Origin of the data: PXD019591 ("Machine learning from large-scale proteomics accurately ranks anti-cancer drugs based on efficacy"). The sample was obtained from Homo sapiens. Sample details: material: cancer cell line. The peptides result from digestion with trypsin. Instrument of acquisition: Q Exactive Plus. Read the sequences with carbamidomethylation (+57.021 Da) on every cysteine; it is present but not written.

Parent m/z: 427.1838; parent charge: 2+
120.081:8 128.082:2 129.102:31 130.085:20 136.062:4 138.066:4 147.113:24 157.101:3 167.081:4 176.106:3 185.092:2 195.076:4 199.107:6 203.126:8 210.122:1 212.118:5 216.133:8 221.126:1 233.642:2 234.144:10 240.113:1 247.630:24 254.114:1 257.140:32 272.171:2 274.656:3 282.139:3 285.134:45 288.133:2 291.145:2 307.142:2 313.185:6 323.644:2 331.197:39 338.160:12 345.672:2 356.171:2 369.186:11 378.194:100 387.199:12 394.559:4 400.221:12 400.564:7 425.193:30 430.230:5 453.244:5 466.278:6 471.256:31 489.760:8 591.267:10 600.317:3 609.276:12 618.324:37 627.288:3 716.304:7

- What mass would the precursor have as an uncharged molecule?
  The neutral mass is 852.353 Da, from (m/z − 1.00728) × 2.

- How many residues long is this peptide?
  Number of residues: 7.

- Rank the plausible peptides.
  * HFAS[+79.9663]PSK (confidence 0.99)

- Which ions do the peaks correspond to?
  {"imm(F)": 120.081, "y(1)-H2O": 129.102, "y(1)-NH3": 130.085, "y(1)": 147.113, "internal-PS-H2O": 167.081, "internal-PS": 185.092, "y(2)-H2O": 216.133, "y(2)": 234.144, "a(2)": 257.140, "b(2)": 285.134, "y(3)-H2O": 313.185, "y(3)": 331.197, "b(3)-H2O": 338.160, "b(3)": 356.171, "p-H3PO4²⁺": 378.194, "y(4)-H3PO4": 400.221, "b(4)-H3PO4": 425.193, "y(5)-H3PO4": 471.256, "b(6)-H3PO4": 609.276, "y(6)-H3PO4": 618.324, "y(6)": 716.304}

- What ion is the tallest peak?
  It is p-H3PO4²⁺ at m/z 378.194: the whole peptide after loss of phosphoric acid.